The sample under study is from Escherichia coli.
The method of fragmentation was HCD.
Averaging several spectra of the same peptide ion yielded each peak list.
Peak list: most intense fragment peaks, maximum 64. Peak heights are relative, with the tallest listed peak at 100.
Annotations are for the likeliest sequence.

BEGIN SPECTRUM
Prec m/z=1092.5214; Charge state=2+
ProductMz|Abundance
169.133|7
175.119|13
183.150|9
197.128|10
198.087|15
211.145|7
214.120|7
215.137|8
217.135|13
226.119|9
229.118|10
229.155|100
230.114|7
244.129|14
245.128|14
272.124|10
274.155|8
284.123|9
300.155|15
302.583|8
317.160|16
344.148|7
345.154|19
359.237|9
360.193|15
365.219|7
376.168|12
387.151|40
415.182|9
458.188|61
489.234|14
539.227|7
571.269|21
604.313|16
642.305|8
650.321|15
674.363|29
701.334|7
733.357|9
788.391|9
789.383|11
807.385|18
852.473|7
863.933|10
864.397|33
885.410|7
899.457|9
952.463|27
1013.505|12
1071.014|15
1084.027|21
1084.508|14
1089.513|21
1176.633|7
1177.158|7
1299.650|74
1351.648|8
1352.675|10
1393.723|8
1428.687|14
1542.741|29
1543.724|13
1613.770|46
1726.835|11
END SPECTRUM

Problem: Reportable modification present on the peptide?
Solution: Yes, the following: carbamylation on the N-terminus.

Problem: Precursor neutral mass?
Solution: Computed: 2183.028 Da. Method: (m/z − 1.00728) × 2.

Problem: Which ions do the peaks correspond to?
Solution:
ion	m/z
y1	175.12
y3	359.24
y5	674.36
y6	789.38
y7	952.46
y8	1089.51
y10	1299.65
y10^2	650.32
y11	1428.69
y12	1542.74
y13	1613.77
y13^2	807.39
y14	1726.84
y14^2	863.93
y15^2	899.46
y17^2	1013.51
b2	272.12
b3	387.15
b4	458.19
b5	571.27
b6	642.31
b8	885.41
a2	244.13
precursor-NH3^2	1084.03
int. PL-CO	183.15
int. PL	211.15
int. LD	229.12
int. LDA	300.16
y12+i	1543.72

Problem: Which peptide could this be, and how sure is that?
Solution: [+43.0058]-DLDAIANEPLHYDWEALR, probability 99%

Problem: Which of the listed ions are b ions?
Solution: b2, b3, b4, b5, b6 and b8.